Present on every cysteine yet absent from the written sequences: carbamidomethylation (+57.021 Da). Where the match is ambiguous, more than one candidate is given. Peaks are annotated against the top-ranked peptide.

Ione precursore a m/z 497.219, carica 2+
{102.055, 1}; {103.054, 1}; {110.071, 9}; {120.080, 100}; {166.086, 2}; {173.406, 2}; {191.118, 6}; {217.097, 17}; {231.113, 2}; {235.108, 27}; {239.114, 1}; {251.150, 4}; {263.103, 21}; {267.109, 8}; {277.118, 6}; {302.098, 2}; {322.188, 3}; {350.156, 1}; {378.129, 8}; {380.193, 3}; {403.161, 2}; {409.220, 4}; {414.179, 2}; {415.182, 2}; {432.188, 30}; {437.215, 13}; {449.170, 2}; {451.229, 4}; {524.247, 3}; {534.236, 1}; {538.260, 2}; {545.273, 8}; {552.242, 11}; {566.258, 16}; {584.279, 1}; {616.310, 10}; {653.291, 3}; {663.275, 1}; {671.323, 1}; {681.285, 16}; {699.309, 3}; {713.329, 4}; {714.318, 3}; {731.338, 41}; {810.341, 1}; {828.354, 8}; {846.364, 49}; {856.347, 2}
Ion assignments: 120.080 is imm. F | 846.364 is y7 | 731.338 is y6 | 432.188 is y3 | 235.108 is a2 | 263.103 is b2 | 437.215 is internal-DALH | 616.310 is y5 | 110.071 is imm. H | 267.109 is internal-HE | 828.354 is b7 | 378.129 is b3 | 545.273 is y4 | 277.118 is y2-H2O | 451.229 is internal-ALHE | 251.150 is internal-LH | 713.329 is y6-H2O | 380.193 is internal-LHE | 322.188 is internal-ALH | 699.309 is b6 | 166.086 is y1 | 449.170 is b4 | 302.098 is internal-DDA | 415.182 is internal-DDAL | 414.179 is y3-H2O | 350.156 is b6^2 | 102.055 is imm. E | 239.114 is internal-HE-CO | 810.341 is b7-H2O
Best candidate: FDDALHEF - 99%
Modified residues: none | Theoretical neutral mass: 992.4240 Da | Protein's organism: Ferrimicrobium acidiphilum | Residues the ladder does not order: none

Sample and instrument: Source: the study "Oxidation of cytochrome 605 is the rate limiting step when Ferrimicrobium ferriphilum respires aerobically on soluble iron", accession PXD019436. In terms of species, the sample is from Ferrimicrobium acidiphilum DSM 19497. Experimental condition: strain: DSM 19497; material: cells. Digestion enzyme: trypsin. How were the spectra acquired? On Orbitrap Fusion, using HCD.